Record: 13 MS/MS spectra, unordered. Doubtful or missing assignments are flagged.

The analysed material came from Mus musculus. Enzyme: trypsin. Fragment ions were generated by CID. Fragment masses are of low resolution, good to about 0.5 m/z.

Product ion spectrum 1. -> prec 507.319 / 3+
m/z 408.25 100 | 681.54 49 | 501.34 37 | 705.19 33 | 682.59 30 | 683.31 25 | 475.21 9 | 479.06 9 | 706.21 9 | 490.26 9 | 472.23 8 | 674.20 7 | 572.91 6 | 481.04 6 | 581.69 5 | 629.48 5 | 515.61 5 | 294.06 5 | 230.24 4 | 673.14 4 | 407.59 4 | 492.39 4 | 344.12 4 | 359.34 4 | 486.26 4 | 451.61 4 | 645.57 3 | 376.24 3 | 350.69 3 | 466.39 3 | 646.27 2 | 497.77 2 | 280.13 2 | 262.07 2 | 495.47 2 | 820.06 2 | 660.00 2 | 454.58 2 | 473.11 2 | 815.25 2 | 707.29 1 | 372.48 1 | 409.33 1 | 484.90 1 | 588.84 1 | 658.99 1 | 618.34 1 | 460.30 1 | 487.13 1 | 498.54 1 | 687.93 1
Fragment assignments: y(1) +K[+229.1629] = 376.24 | y(2) +N = 490.26 | y(4) +SQ = 705.19 | b(3)++ +[+229.1629]-K[+229.1629]LD = 408.25 | b(6)++ +SQN = 572.91 | y(1)-NH3 = 359.34 | y(2)-H2O = 472.23 | b(2)-NH3 = 683.31 | precursor-H2O+++ = 501.34 | y(2)-H2O isotope = 473.11 | y(4) isotope = 706.21
Suggested sequence: [+229.1629]-K[+229.1629]LDSQNK[+229.1629]
Match probability: 95%
Competing matches: nothing close
Taxon: Mus musculus

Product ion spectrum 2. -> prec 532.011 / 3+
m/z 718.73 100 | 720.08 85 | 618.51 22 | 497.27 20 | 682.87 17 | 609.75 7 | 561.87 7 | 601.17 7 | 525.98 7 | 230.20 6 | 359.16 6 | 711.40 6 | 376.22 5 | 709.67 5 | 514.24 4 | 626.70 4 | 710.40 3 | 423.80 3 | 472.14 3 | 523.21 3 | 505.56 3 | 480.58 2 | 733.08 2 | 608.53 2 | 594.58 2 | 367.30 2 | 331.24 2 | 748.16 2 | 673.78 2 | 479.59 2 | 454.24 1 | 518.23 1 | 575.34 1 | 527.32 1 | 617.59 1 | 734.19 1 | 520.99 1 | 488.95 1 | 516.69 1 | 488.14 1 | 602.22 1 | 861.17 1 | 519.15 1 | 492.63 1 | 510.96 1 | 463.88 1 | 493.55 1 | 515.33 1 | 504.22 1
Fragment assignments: y(1) +K[+229.1629] = 376.22 | y(3)++ +LK[+229.1629] = 423.80 | y(4)++ +F = 497.27 | y(5)++ +E = 561.87 | y(6)++ +I = 618.51 | b(2) +[+229.1629]-EI = 472.14 | b(3) +E = 601.17 | precursor-H2O+++ = 525.98 | b(3) isotope = 602.22
Suggested sequence: [+229.1629]-EIEFLK[+229.1629]K[+229.1629]
Match probability: 50%
Competing matches: [+229.1629]-ELEFLK[+229.1629]K[+229.1629] [50%]

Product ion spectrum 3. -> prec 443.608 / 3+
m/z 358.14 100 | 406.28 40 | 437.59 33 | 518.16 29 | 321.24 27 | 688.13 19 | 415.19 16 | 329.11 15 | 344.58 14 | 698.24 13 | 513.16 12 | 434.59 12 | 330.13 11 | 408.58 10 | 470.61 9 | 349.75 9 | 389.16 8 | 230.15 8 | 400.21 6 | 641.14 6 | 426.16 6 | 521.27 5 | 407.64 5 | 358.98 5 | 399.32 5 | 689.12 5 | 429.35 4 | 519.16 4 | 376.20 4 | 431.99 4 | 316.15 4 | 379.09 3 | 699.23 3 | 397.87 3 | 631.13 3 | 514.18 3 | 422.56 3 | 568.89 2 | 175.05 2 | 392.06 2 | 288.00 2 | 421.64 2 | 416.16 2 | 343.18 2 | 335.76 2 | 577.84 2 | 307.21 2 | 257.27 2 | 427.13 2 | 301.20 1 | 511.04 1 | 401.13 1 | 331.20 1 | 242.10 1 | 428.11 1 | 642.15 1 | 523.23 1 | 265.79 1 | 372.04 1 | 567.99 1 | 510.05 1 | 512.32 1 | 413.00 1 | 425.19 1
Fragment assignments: y(1) +R = 175.05 | y(2) +L = 288.00 | y(3) +T = 389.16 | y(4) +E = 518.16 | y(5) +L = 631.13 | y(5)++ = 316.15 | y(6) +G = 688.13 | y(6)++ = 344.58 | y(7)++ +Q = 408.58 | b(3) +[+229.1629]-AVI = 513.16 | b(4) +Q = 641.14 | b(4)++ = 321.24 | b(5) +G = 698.24 | b(5)++ = 349.75 | b(6)++ +L = 406.28 | b(7)++ +E = 470.61 | b(8)++ +T = 521.27 | precursor-H2O+++ = 437.59 | b(3) isotope = 514.18 | y(4) isotope = 519.16 | b(4) isotope = 642.15 | y(6) isotope = 689.12 | b(5) isotope = 699.23
Suggested sequence: [+229.1629]-AVIQGLETLR
Match probability: 99%
Competing matches: nothing close
Taxon: Mus musculus

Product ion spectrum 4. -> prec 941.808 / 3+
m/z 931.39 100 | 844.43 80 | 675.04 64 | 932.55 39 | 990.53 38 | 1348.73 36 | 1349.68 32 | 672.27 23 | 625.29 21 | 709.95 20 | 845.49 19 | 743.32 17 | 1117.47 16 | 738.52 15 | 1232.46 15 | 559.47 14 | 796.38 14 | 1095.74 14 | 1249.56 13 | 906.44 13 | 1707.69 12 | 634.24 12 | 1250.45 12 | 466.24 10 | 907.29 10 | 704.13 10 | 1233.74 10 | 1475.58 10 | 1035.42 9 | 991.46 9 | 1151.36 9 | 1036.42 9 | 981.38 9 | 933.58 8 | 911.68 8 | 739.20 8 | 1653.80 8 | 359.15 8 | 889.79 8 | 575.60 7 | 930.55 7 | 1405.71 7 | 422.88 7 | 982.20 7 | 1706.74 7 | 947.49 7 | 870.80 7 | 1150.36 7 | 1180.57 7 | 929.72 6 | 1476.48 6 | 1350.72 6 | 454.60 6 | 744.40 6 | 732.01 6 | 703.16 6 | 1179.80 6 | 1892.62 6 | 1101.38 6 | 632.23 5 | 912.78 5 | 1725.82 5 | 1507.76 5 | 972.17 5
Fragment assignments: y(3) +EEK[+229.1629] = 634.24 | y(5) +PI = 844.43 | y(5)++ = 422.88 | y(6) +S = 931.39 | y(6)++ = 466.24 | y(7) +W = 1117.47 | y(7)++ = 559.47 | y(10)++ +GED = 709.95 | y(11) +G = 1475.58 | y(11)++ = 738.52 | b(4) = 672.27 | b(5) +A = 743.32 | b(6) +Y = 906.44 | b(7) +E = 1035.42 | b(8) +D = 1150.36 | b(9) +V = 1249.56 | b(9)++ = 625.29 | b(10) +V = 1348.73 | b(10)++ = 675.04 | b(11) +G = 1405.71 | b(11)++ = 703.16 | b(12)++ +G = 732.01 | b(13)++ +E = 796.38 | b(14) +D = 1706.74 | b(16)++ +WS = 990.53 | b(18)++ +PI = 1095.74 | y(1)-NH3 = 359.15 | b(16)-H2O++ = 981.38 | y(8) or b(9)-NH3 = 1232.46 | b(5) isotope = 744.40 | y(5) isotope = 845.49 | y(6) isotope = 932.55 | b(9) isotope = 1250.45 | b(10) isotope = 1349.68 | y(11) isotope = 1476.48
Suggested sequence: [+229.1629]-TNNIAYEDVVGGEDWSPIEEK[+229.1629]
Match probability: 99%
Competing matches: nothing close
Taxon: Mus musculus

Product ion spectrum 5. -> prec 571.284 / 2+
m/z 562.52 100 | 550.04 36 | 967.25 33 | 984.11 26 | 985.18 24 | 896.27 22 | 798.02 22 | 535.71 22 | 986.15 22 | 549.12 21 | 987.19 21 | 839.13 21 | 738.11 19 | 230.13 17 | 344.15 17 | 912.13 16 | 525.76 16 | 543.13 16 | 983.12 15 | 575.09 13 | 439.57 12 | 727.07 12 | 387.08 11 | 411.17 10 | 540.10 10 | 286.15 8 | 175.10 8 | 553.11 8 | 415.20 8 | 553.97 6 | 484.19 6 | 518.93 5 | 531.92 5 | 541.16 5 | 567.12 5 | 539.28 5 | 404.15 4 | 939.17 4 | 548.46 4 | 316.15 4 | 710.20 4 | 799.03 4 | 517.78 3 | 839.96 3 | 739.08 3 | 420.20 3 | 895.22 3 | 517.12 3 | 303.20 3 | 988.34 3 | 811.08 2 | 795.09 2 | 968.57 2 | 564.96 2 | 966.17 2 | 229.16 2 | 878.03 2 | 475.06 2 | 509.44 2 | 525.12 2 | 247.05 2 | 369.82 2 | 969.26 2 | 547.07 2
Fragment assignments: y(1) +R = 175.10 | y(4) +TGA = 404.15 | y(5) +Y = 567.12 | y(6) +C[+57.0215] = 727.07 | y(7) +A = 798.02 | b(1) +[+229.1629]-N = 344.15 | b(2) +A = 415.20 | b(3) +C[+57.0215] = 575.09 | b(4) +Y = 738.11 | b(5) +T = 839.13 | b(6) +G = 896.27 | b(7) +A = 967.25 | y(5)-H2O = 549.12 | y(5)-NH3 = 550.04 | a(1) = 316.15 | a(2) = 387.08 | a(3) = 547.07 | precursor-H2O++ = 562.52 | b(4) isotope = 739.08 | y(7) isotope = 799.03 | b(5) isotope = 839.96
Suggested sequence: [+229.1629]-NAC[+57.0215]YTGAR
Match probability: 99%
Competing matches: nothing close
Taxon: Mus musculus

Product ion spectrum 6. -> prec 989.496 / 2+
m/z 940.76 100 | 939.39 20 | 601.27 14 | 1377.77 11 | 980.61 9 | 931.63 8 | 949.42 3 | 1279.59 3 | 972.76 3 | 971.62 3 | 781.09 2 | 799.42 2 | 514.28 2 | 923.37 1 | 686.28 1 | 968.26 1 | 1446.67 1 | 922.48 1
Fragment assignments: y(4) = 514.28 | y(5) +S = 601.27 | b(4) = 686.28 | b(5) +L = 799.42 | b(10) = 1377.77 | y(8)-H2O = 923.37 | b(7)-H3PO4 = 939.39 | b(10)-H3PO4 = 1279.59 | b(11)-H2O = 1446.67 | precursor-H3PO4++ = 940.76 | precursor-H2O++ = 980.61
Suggested sequence: [+229.1629]-TLNQLGT[+79.9663]PQDSPELR
Match probability: 90%
Competing matches: nothing close
Taxon: Mus musculus

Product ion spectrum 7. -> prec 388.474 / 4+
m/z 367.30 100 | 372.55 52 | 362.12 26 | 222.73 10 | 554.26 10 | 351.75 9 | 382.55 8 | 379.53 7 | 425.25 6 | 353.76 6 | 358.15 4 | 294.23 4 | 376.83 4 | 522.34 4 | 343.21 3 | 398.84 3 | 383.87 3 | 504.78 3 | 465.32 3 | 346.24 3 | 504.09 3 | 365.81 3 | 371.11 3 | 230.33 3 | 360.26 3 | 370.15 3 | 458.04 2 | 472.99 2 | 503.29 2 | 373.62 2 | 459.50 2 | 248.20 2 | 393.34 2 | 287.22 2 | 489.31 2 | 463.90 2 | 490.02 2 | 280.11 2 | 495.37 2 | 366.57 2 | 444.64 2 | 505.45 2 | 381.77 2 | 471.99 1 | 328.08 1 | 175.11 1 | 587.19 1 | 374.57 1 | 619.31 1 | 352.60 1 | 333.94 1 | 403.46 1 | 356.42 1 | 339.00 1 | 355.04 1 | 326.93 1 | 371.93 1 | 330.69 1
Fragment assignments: y(3)++ +LRR = 222.73 | y(4)++ +E = 287.22 | y(5)++ +E = 351.75 | b(5)++ = 554.26
Suggested sequence: [+229.1629]-M[+15.9949]K[+229.1629]DEELRR
Match probability: 95%
Competing matches: nothing close
Taxon: Mus musculus

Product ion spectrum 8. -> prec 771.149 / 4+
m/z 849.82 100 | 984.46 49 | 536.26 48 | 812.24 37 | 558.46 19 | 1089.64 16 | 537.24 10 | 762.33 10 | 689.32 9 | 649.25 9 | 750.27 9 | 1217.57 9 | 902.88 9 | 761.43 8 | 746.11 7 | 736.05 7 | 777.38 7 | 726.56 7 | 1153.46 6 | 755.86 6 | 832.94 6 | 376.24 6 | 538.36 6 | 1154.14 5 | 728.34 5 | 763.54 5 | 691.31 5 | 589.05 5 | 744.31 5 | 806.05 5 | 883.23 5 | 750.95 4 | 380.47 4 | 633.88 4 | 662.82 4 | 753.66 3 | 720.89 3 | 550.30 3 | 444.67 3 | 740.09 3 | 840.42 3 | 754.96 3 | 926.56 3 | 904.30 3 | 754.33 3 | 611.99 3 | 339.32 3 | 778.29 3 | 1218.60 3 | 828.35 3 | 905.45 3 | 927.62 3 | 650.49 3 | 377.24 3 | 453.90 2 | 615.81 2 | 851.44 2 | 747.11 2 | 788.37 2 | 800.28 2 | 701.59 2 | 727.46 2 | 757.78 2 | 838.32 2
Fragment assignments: y(1) +K[+229.1629] = 376.24 | y(2) +C[+57.0215] = 536.26 | y(3) +I = 649.25 | y(4) +Q = 777.38 | y(7)++ +PLQ = 558.46 | y(13)++ = 851.44 | b(16)++ = 926.56 | b(17)++ +D = 984.46 | b(21)++ = 1217.57 | y(2) isotope = 537.24 | y(4) isotope = 778.29
Suggested sequence: [+229.1629]-DIIEHLNMAGGPADTSDPLQQIC[+57.0215]K[+229.1629]
Match probability: 90%
Competing matches: nothing close
Taxon: Mus musculus

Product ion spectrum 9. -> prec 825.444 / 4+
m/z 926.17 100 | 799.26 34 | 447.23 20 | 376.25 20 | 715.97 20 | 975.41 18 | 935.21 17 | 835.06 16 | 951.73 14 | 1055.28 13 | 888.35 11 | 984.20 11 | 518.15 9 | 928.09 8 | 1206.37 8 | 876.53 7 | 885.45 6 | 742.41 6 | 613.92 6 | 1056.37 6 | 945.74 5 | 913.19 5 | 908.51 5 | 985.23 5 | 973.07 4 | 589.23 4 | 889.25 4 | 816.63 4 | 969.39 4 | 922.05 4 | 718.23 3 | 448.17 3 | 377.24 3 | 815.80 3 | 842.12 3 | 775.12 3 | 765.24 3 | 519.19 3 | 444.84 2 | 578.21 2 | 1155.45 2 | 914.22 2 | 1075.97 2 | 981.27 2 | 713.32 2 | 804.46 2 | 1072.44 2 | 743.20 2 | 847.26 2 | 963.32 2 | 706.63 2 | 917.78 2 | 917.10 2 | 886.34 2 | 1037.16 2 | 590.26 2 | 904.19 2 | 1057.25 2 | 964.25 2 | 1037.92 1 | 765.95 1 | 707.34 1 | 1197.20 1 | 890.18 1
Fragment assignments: y(1) +K[+229.1629] = 376.25 | y(2) +A = 447.23 | y(3) +A = 518.15 | y(4) +A = 589.23 | y(5) +E = 718.23 | y(7) +QE = 975.41 | y(12)++ = 715.97 | y(14)++ +TV = 815.80 | y(16)++ +NA = 908.51 | y(17)++ +E = 973.07 | y(19)++ +AQ = 1072.44 | b(7) = 888.35 | b(10) +PGL = 1155.45 | b(14)++ = 799.26 | b(15)++ +A = 835.06 | b(16)++ +T = 885.45 | b(17)++ +V = 935.21 | b(17)-H2O++ = 926.17 | y(1) isotope = 377.24 | y(2) isotope = 448.17 | y(3) isotope = 519.19 | y(4) isotope = 590.26 | b(7) isotope = 889.25
Suggested sequence: [+229.1629]-GTTSAQLPGLAQENATVPIASSQEEAAAK[+229.1629]
Match probability: 99%
Competing matches: nothing close
Taxon: Mus musculus

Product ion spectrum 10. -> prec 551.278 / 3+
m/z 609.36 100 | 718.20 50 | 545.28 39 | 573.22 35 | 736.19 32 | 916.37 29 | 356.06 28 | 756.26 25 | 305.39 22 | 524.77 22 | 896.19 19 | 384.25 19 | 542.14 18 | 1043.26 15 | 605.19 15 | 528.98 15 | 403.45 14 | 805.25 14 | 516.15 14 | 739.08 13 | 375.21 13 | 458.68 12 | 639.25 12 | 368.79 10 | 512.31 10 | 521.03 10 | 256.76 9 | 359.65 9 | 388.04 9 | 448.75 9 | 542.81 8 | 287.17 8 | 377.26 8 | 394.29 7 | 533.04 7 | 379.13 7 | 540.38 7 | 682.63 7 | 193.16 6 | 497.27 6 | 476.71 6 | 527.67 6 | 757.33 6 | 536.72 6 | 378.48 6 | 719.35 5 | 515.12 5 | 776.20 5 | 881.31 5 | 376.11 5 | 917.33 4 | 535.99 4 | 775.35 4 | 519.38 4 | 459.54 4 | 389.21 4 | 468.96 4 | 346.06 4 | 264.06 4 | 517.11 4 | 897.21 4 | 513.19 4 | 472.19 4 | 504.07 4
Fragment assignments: y(3) +SLR = 375.21 | y(4) +H = 512.31 | y(4)++ = 256.76 | y(5) +P = 609.36 | y(5)++ = 305.39 | y(6) +F = 756.26 | y(7) +C[+57.0215] = 916.37 | y(7)++ = 458.68 | y(8)++ +Y = 540.38 | b(2) +[+229.1629]-QN = 472.19 | b(3) +T = 573.22 | b(3)++ = 287.17 | b(4) +Y = 736.19 | b(4)++ = 368.79 | b(5) +C[+57.0215] = 896.19 | b(5)++ = 448.75 | b(6) +F = 1043.26 | b(9)++ +PHS = 682.63 | b(4)-H2O = 718.20 | y(3) isotope = 376.11 | y(6) isotope = 757.33 | b(5) isotope = 897.21 | y(7) isotope = 917.33
Suggested sequence: [+229.1629]-QNTYC[+57.0215]FPHSLR
Match probability: 99%
Competing matches: nothing close
Taxon: Mus musculus

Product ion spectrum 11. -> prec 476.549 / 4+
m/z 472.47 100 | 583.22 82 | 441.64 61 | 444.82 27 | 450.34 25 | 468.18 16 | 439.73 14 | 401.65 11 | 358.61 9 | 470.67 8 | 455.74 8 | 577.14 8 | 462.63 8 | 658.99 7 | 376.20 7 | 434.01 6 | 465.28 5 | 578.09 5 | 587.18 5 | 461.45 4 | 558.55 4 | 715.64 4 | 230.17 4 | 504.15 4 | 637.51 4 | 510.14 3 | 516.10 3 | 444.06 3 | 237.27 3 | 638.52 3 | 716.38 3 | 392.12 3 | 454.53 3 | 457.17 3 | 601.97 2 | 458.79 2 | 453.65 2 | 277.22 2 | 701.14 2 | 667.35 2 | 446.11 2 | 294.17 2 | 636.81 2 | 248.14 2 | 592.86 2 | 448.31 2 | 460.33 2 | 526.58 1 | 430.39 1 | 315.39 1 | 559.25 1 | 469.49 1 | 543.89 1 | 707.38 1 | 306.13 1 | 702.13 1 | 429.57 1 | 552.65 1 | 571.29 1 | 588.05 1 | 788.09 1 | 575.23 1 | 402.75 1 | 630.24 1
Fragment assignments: y(1) +K[+229.1629] = 376.20 | y(4) +NNP = 701.14 | b(4)++ = 601.97 | b(4)+++ = 401.65 | y(7)+++ or b(5)+++ = 439.73 | y(4) isotope = 702.13
Suggested sequence: [+229.1629]-K[+229.1629]K[+229.1629]EENNPK[+229.1629]
Match probability: 90%
Competing matches: nothing close
Taxon: Mus musculus

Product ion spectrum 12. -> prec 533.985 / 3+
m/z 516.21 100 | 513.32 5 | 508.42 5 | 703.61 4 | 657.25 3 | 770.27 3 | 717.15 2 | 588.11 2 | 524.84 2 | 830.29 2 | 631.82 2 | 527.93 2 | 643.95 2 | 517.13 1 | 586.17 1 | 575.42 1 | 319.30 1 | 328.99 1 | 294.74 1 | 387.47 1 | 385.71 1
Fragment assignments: y(5) = 717.15 | y(6) +I = 830.29 | b(5) = 657.25 | b(6) +L = 770.27
Suggested sequence: [+229.1629]-ATLAALIEHLYR
Match probability: 90%
Competing matches: nothing close
Taxon: Mus musculus

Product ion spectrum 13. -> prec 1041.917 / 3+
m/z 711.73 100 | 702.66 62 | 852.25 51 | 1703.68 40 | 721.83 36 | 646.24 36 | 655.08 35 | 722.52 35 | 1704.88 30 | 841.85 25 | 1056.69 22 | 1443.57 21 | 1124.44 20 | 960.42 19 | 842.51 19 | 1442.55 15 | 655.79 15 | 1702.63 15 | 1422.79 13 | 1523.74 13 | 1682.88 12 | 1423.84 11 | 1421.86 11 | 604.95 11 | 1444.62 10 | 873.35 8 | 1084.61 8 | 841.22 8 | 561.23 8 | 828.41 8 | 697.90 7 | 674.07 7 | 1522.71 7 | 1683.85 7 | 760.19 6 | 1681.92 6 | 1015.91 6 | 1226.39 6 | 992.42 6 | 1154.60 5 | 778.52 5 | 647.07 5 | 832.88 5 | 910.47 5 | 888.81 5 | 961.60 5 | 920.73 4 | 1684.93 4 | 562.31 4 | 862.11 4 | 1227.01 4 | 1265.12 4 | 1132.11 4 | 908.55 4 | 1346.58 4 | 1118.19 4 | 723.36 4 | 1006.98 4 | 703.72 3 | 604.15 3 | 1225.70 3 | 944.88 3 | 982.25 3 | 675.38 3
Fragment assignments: y(6) = 674.07 | y(8) +TS = 862.11 | y(14) = 1442.55 | y(14)++ = 721.83 | y(16) +PY = 1702.63 | y(16)++ = 852.25 | y(17)++ +L = 908.55 | b(4) = 910.47 | b(8)++ = 655.08 | b(9) +L = 1421.86 | b(9)++ = 711.73 | b(11) +PY = 1681.92 | b(11)++ = 841.85 | b(19)++ = 1225.70 | y(9)-NH3 = 960.42 | b(20)-H2O++ = 1265.12 | y(9)-NH3 isotope = 961.60
Suggested sequence: [+229.1629]-K[+229.1629]PLLPSLTLPYPPTGLDTSPGESER
Match probability: 90%
Competing matches: nothing close
Taxon: Mus musculus